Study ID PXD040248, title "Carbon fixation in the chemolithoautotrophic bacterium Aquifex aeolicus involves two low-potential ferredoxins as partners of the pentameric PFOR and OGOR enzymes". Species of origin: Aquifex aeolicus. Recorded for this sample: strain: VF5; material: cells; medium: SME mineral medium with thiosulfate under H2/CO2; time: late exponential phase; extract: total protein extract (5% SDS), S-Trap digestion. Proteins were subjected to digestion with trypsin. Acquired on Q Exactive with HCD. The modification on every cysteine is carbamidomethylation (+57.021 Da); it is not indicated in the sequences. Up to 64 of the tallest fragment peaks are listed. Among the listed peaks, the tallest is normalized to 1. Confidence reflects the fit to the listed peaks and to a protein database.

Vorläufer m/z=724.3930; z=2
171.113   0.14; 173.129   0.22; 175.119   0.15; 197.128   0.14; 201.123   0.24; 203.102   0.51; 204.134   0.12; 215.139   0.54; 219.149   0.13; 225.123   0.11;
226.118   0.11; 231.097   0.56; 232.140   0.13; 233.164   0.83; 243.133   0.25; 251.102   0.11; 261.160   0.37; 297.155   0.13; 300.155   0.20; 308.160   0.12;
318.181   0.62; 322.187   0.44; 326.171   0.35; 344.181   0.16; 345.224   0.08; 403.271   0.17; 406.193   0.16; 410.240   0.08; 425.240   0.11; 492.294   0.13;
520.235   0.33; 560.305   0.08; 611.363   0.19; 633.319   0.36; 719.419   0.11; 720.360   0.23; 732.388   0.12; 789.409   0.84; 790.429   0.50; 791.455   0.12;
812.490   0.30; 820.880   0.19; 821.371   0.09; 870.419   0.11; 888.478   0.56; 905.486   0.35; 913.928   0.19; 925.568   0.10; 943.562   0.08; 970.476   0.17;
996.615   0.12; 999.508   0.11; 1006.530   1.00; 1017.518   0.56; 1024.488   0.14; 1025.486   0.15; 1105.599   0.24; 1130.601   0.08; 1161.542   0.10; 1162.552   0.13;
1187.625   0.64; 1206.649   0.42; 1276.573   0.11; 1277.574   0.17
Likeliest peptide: FLGLEVGVINSDGK [99%]
PTMs: none
Theoretical neutral mass: 1446.7718 Da
Precursor mass error: -0.3 ppm
Source protein: Protein translocase subunit SecA (secA, O67718)
Residues whose order the peaks leave open: F1-L2, S11-D12, G13-K14
Peaks accounted for:
204.134 y2+
233.164 a2+
261.160 b2+
300.155 GLE internal
318.181 b3+
406.193 y4+
520.235 y5+
560.305 b5+
633.319 y6+
732.388 y7+
789.409 y8+
888.478 y9+
999.508 y10-H2O+
1017.518 y10+
1130.601 y11+
1187.625 y12+
Probable co-eluting peptide: TELSVSYIDHNMLQTDFR, charge 3, m/z 723.68; its peaks: y1+ 175.119, b2+ 231.097, y2+ 322.187, b3+ 344.181, y8+ 1024.488, y9+ 1161.542, y10+ 1276.573